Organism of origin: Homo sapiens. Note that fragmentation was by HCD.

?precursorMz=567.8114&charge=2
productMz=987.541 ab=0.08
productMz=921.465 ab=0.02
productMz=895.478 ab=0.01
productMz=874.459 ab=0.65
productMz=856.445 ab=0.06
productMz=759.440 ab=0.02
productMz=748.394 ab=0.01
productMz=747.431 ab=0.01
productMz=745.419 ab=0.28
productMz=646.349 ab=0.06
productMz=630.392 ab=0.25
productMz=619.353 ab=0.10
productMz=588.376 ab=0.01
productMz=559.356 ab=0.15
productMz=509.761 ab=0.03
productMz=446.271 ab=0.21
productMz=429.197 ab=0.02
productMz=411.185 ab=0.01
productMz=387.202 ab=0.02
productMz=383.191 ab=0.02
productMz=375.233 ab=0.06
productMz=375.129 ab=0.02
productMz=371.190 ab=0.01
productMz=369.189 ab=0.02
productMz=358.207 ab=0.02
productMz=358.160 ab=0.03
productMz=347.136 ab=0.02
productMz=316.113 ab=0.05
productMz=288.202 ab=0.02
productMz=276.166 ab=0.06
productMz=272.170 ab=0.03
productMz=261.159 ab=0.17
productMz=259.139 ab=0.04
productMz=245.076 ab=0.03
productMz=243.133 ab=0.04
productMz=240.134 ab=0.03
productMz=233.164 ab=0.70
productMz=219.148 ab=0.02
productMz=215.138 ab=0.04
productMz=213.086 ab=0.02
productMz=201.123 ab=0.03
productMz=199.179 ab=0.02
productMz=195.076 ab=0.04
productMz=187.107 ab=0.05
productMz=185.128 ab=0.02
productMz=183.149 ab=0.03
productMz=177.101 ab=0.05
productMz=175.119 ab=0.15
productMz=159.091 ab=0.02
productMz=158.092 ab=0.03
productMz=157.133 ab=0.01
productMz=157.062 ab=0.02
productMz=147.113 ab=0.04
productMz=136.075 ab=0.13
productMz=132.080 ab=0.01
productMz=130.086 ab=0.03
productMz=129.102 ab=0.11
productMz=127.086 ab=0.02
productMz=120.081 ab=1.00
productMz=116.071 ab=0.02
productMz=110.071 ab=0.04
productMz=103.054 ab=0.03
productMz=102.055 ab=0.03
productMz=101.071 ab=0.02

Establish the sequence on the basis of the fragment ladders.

Precursor record: m/z 567.8114 | charge 2+ | neutral mass 1133.608 Da.

From a start of water plus a proton (19.018), the y ions read from the C-terminal end:
y1 175.119: +156.101 = R
y2 276.166: +101.047 = T
y3 375.233: +99.067 = V
y4 446.271: +71.038 = A
y5 559.356: +113.085 = L/I
y6 630.392: +71.036 = A
y7 745.419: +115.027 = D
y8 874.459: +129.040 = E
y9 987.541: +113.082 = L/I
What remains between the final y ion and the whole peptide (MH+)? 147.07 = F

This spectrum was matched to FLEDAIAVTR, which has a computed mass of 1133.608 Da. Telling L from I takes more than these masses.

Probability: 0.99
Labelled peaks: imm E (102.055) | imm F (120.081) | internal AI-CO (157.133) | y1-NH3 (158.092) | y1 (175.119) | internal AI (185.128) | internal VT (201.123) | internal LE-CO (215.138) | a2 (233.164) | internal LE (243.133) | internal ED (245.076) | y2-NH3 (259.139) | b2 (261.159) | y2 (276.166) | internal EDA (316.113) | internal LED (358.160) | y3-NH3 (358.207) | internal DAIA (371.190) | y3 (375.233) | internal LEDA (429.197) | y4 (446.271) | y5 (559.356) | y6 (630.392) | y7 (745.419) | y8-H2O (856.445) | y8 (874.459) | y9 (987.541)